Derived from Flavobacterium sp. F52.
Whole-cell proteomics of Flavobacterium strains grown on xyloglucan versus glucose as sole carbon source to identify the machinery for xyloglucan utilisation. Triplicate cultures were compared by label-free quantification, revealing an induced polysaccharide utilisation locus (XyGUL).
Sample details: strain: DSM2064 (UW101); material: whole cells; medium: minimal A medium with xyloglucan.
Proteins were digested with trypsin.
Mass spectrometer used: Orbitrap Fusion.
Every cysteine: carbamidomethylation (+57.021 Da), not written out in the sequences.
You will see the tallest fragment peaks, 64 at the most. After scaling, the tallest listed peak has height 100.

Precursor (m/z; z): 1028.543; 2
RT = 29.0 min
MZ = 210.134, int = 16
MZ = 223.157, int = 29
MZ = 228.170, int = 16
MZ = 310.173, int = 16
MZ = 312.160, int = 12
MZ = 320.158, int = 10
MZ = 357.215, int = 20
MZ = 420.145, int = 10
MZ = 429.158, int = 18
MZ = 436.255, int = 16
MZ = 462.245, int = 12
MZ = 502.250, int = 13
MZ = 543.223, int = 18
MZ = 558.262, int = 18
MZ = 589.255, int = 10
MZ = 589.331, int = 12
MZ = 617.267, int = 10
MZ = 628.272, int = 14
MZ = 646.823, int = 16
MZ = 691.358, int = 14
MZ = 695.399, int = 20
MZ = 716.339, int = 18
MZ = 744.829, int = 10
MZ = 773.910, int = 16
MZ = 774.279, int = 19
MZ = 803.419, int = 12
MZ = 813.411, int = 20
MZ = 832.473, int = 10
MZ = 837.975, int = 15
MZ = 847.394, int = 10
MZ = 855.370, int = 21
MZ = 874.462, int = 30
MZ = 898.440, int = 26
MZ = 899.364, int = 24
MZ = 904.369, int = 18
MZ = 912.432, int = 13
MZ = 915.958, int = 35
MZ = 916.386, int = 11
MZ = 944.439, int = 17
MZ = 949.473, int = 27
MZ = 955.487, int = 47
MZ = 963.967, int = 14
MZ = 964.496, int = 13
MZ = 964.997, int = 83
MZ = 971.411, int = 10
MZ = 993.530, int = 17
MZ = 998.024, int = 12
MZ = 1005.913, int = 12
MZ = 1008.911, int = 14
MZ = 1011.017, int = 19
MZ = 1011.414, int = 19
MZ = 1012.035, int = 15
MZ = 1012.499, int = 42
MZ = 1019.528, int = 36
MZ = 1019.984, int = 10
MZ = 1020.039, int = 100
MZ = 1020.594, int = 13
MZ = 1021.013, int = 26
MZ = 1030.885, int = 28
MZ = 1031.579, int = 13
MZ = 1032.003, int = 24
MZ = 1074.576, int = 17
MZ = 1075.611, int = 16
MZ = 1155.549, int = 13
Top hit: KPSYILEDKEILSTEYK
Certainty: 90%
Alternative assignments: -
Theoretical neutral mass: 2055.0776 Da | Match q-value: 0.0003 | Order taken from the database: S3-I5, L6-K9, E10-E15
Ion assignments: 310.173: y2, 589.331: b5, 915.958: y15^2, 955.487: b16^2, 964.496: y16^2, 1019.528: parent-18^2, 1074.576: b9